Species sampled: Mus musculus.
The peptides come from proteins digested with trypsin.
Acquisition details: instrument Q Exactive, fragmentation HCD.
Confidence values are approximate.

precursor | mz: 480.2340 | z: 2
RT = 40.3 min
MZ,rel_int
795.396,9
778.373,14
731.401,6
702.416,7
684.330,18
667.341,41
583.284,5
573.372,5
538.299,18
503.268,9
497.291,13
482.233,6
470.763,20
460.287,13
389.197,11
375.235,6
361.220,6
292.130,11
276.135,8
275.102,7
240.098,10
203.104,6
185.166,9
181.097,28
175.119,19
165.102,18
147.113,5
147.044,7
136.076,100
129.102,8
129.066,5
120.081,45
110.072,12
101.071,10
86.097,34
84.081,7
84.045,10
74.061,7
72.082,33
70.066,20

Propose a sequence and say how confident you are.
FQTTYGSR (strong, 85%)

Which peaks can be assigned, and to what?
y1 at 175.12 | y4 at 482.23 | y5 at 583.28 | y6 at 684.33 | b2 at 276.14 | T immonium at 74.06 | Q-NH3 immonium at 84.05 | Q immonium at 101.07 | F immonium at 120.08 | Y immonium at 136.08

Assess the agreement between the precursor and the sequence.
The m/z calculates to 480.2327, so the error is +2.7 ppm.

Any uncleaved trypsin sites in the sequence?
None present.